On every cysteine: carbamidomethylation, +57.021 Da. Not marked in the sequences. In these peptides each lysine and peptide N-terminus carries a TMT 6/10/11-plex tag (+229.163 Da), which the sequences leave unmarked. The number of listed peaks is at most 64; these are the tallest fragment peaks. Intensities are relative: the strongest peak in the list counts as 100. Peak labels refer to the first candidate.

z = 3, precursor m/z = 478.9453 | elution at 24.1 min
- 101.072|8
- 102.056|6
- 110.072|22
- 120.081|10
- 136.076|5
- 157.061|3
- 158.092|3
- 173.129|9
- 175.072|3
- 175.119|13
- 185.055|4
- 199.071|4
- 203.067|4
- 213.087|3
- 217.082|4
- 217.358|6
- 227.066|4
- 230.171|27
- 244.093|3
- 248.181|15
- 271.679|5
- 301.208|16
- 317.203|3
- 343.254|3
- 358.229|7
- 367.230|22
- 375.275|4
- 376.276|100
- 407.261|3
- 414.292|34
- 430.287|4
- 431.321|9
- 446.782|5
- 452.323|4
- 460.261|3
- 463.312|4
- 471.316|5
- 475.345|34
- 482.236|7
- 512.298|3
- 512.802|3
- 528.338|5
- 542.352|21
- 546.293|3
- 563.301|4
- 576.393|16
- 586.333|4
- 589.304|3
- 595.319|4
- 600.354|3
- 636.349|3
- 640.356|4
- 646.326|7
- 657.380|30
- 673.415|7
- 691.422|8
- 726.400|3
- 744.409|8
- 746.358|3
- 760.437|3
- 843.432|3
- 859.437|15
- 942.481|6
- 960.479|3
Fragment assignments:
376.276,y1 +K
475.345,y2 +V
576.393,y3 +T
691.422,y4 +D
301.208,b1 +A
414.292,b2 +L
542.352,b3 +Q
657.380,b4 +D
744.409,b5 +S
859.437,b6 +D
960.479,b7 +T
673.415,y4-18
760.437,y5-18
640.356,b4-17
726.400,b5-18
942.481,b7-18
175.072,internal-DS-28
185.055,internal-DS-18
199.071,internal-DT-18
203.067,internal-DS
217.082,internal-DT
244.093,internal-QD
101.072,Q immonium
230.171,intact tag
Best candidate: ALQDSDTVK
Confidence: near certain, 99%
Other candidates: nothing close
Modified residues: only the fixed ones; Precursor error: +0.6 ppm; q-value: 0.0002; Protein match: Torsin-1A-interacting protein 2 (Tor1aip2, Q6P752); Observed mass: 1433.814 Da; Order not fixed by the main ion series: none

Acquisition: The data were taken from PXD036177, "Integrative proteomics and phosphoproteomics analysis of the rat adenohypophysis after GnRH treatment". Species sampled: Rattus norvegicus. Adenohypophysis lysed in 8 M urea, reduced, alkylated, trypsin digested, TMT labelled, high-pH reverse-phase fractionated, IMAC phosphopeptide enrichment; EASY-nLC 1200 nanoLC coupled to Q Exactive HF-X, DDA, MaxQuant. Recorded for this sample: material: adenohypophysis; multiplexed conditions: negative control and GnRH (gonadorelin) treated. Enzyme: trypsin. Fragment ions were generated by HCD.